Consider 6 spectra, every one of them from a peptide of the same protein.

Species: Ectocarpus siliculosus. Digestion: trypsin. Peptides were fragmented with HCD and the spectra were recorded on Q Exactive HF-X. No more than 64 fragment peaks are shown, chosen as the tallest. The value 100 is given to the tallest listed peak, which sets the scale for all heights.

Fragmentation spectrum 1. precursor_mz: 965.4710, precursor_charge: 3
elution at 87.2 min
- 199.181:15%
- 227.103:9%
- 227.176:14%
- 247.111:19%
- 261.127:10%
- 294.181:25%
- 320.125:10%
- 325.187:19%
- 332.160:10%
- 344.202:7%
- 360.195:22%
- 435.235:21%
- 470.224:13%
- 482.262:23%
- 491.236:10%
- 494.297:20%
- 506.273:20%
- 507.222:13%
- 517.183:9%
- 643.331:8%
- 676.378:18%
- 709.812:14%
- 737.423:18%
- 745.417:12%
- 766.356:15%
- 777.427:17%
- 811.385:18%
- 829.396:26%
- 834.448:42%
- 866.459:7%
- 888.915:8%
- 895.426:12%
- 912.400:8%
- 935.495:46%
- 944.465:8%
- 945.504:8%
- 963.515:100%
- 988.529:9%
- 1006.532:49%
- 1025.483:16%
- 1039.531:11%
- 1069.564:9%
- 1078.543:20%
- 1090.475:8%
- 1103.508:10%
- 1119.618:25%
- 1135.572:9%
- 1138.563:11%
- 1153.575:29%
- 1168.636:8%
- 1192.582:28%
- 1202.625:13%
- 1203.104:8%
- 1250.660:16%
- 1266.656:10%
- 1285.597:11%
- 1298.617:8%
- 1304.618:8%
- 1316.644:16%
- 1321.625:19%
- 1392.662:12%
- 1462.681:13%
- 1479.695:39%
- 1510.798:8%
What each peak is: 294.181: y2 +FK, 494.297: y4 +SI, 737.423: y7 +GSV, 866.459: y8 +E, 963.515: y9 +P, 482.262: y9 2+, 1078.543: y10 +D, 1192.582: y11 +N, 1321.625: y12 +E, 1392.662: y13 +A, 1479.695: y14 +S, 227.176: b2 +IL, 643.331: b6, 829.396: b8 +GE, 1039.531: b10 +PL, 1153.575: b11 +N, 1316.644: b12 +Y, 945.504: y9-H2O, 1462.681: y14-NH3, 811.385: b8-H2O, 1135.572: b11-H2O, 1298.617: b12-H2O, 199.181: a2, 227.103: internal EP, 325.187: internal PLN, 470.224: internal PEGSV
Ranking:
#1 ILTAN(+0.98)EGEPLNYVSAENDPEGSVSIFK | very likely, 95%

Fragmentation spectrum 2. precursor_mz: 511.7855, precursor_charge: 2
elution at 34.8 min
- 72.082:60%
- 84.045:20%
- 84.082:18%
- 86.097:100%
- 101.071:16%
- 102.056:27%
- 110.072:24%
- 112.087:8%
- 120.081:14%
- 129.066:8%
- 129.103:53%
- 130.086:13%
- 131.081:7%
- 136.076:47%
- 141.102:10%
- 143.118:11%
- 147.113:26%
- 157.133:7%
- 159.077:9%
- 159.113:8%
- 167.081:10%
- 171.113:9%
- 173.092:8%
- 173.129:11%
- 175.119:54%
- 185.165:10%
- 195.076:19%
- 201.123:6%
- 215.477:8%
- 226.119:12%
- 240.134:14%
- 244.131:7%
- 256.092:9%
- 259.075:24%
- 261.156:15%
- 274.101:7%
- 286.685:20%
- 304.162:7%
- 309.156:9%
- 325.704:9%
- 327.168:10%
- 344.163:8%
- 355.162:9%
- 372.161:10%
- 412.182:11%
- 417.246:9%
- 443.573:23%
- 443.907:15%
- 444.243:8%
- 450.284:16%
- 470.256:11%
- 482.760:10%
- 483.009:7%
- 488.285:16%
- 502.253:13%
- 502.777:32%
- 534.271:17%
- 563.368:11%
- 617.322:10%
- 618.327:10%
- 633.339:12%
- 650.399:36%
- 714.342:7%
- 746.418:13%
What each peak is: 175.119: y1 +R, 450.284: y3 +FK, 563.368: y4 +I, 650.399: y5 +S, 325.704: y5 2+, 274.101: b3 +EGS, 256.092: b3-H2O, 355.162: b4-H2O, 102.056: a1, 159.077: a2, 502.777: precursor-H2O 2+, 226.119: internal GSV-H2O, 244.131: internal GSV, 72.082: immonium V, 84.045: immonium E-H2O, 84.082: immonium K-NH3, 86.097: immonium L/I, 112.087: immonium R-NH3, 120.081: immonium F
Ranking:
#1 EGSVSIFKR | near certain, 98%

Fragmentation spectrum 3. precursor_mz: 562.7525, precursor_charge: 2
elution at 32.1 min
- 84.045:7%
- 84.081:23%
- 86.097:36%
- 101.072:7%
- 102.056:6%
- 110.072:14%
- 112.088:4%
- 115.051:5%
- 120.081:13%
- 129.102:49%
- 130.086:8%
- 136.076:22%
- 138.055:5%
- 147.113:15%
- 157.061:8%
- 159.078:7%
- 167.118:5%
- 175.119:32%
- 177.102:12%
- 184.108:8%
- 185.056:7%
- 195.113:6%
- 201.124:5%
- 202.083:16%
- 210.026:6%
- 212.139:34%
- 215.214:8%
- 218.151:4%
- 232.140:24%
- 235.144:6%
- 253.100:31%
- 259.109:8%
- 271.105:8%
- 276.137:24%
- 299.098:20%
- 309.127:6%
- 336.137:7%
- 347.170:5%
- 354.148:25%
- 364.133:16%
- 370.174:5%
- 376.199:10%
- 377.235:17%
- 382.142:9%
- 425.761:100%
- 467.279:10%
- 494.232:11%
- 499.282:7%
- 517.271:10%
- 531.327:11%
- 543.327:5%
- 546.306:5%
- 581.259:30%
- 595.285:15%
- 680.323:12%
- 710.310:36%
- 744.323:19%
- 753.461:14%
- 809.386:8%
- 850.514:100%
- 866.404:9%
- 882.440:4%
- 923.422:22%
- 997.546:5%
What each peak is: 175.119: y1 +R, 232.140: y2 +G, 347.170: y3 +D, 494.232: y4 +F, 595.285: y5 +T, 710.310: y6 +D, 809.386: y7 +V, 866.404: y8 +G, 923.422: y9 +G, 202.083: b2 +SN, 185.056: b2-NH3, 299.098: b4-NH3, 112.088: immonium R-NH3, 120.081: immonium F
Ranking:
#1 SNGGVDTFDGR | near certain, 99%

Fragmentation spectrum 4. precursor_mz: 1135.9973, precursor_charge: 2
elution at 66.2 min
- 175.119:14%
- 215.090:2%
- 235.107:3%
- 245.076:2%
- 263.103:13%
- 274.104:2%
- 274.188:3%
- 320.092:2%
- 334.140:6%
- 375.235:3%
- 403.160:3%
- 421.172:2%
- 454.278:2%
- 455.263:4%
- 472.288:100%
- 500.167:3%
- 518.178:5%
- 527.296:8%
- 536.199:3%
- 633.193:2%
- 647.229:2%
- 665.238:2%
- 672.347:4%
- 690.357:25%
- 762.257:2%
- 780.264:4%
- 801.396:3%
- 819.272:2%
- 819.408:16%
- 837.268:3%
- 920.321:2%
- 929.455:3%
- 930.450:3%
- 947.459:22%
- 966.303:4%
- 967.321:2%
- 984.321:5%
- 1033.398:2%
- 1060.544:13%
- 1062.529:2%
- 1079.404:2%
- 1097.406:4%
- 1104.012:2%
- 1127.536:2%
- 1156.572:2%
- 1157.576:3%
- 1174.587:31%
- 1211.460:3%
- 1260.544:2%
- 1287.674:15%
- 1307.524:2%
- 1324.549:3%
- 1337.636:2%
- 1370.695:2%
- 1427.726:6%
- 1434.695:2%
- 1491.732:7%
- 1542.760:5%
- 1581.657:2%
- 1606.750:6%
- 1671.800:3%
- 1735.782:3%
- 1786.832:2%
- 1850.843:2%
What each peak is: 175.119: y1 +R, 274.188: y2 +V, 375.235: y3 +T, 472.288: y4 +P, 690.357: y5 +W(+31.99), 819.408: y6 +E, 947.459: y7 +Q, 1060.544: y8 +L, 1174.587: y9 +N, 1287.674: y10 +I, 1434.695: y11 +M(+15.99), 1491.732: y12 +G, 1606.750: y13 +D, 1735.782: y14 +E, 1850.843: y15 +D, 263.103: b2 +FD, 334.140: b3 +A, 421.172: b4 +S, 536.199: b5 +D, 665.238: b6 +E, 780.264: b7 +D, 984.321: b9 +GM(+15.99), 1097.406: b10 +I, 1211.460: b11 +N, 1324.549: b12 +L, 1581.657: b14 +QE, 454.278: y4-H2O, 455.263: y4-NH3, 672.347: y5-H2O, 801.396: y6-H2O, 929.455: y7-H2O, 930.450: y7-NH3, 1156.572: y9-H2O, 1157.576: y9-NH3, 1427.726: y12-CH4SO, 1542.760: y13-CH4SO, 1671.800: y14-CH4SO, 1786.832: y15-CH4SO, 403.160: b4-H2O, 647.229: b6-H2O, 762.257: b7-H2O, 819.272: b8-H2O, 966.303: b9-H2O, 1079.404: b10-H2O, 1260.544: b12-CH4SO, 1307.524: b12-NH3, 235.107: a2, 245.076: internal DE, 274.104: internal DAS, 320.092: internal DGM(+15.99)
Ranking:
#1 FDASDEDGM(+15.99)INLQEW(+31.99)PTVR | very likely, 90%

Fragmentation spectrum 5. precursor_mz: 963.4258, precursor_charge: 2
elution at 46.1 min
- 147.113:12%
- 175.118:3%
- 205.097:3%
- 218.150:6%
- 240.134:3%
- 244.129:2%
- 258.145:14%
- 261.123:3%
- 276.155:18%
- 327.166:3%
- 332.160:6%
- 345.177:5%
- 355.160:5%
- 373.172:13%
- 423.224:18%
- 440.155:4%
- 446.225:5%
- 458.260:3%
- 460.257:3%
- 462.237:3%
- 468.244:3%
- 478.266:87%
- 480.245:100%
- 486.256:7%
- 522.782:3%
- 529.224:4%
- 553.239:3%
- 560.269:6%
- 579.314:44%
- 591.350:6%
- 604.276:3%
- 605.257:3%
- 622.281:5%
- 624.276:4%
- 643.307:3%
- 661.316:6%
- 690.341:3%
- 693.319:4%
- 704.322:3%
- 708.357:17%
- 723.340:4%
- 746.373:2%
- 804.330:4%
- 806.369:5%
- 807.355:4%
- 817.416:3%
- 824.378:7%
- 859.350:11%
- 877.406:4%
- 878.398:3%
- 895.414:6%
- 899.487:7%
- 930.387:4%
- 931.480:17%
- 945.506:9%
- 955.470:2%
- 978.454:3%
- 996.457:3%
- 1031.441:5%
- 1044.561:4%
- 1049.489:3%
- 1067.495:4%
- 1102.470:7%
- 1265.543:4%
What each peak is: 147.113: y1 +K, 276.155: y2 +E, 423.224: y3 +F, 480.245: y4 +G, 579.314: y5 +V, 708.357: y6 +E, 859.350: y7 +C(+47.98), 930.387: y8 +A, 1031.441: y9 +T, 1102.470: y10 +A, 1265.543: y11 +Y, 446.225: b4, 560.269: b5 +N, 661.316: b6 +T, 824.378: b7 +Y, 895.414: b8 +A, 996.457: b9 +T, 1067.495: b10 +A, 258.145: y2-H2O, 462.237: y4-H2O, 690.341: y6-H2O, 643.307: b6-H2O, 806.369: b7-H2O, 807.355: b7-NH3, 877.406: b8-H2O, 978.454: b9-H2O, 1049.489: b10-H2O, 205.097: internal GF, 244.129: internal KD, 327.166: internal TKD-H2O, 345.177: internal TKD
Ranking:
#1 TTKDNTYATAC(+47.98)EVGFEK | very likely, 90%

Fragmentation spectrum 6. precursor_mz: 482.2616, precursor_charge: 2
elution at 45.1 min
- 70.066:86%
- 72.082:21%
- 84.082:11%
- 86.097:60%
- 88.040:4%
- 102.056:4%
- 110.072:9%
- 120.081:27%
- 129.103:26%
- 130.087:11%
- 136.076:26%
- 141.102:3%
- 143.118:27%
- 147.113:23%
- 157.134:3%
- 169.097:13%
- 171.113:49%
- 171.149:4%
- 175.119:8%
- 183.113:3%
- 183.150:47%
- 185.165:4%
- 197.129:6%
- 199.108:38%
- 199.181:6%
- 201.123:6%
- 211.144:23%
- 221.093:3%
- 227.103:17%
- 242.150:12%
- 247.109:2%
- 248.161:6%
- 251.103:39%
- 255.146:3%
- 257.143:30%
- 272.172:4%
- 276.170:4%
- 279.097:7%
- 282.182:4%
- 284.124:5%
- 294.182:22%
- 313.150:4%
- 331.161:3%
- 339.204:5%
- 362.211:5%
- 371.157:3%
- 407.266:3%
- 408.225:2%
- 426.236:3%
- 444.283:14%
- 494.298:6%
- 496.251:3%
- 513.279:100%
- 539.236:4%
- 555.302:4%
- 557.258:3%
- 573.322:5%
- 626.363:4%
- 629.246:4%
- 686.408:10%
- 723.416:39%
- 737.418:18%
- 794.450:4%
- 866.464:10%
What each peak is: 147.113: y1 +K, 294.182: y2 +F, 407.266: y3 +I, 494.298: y4 +S, 737.418: y7 +GSV, 866.464: y8 +E, 227.103: b2 +PE, 284.124: b3 +G, 371.157: b4 +S, 557.258: b6 +VS, 129.103: y1-H2O, 130.087: y1-NH3, 276.170: y2-H2O, 199.108: a2, 331.161: internal GSVS, 70.066: immonium P, 72.082: immonium V, 84.082: immonium K-NH3, 86.097: immonium L/I, 102.056: immonium E, 120.081: immonium F
Ranking:
#1 PEGSVSIFK | near certain, 99%

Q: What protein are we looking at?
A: Alkaline phosphatase (Esi_0016_0048, D7FLI4).

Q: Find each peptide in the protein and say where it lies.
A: ILTANEGEPLNYVSAENDPEGSVSIFK (129-155), PEGSVSIFK (147-155), EGSVSIFKR (148-156), TTKDNTYATACEVGFEK (157-173), FDASDEDGMINLQEWPTVR (253-271), SNGGVDTFDGR (398-408).

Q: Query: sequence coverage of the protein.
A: 75 of the 503 residues, or 15%.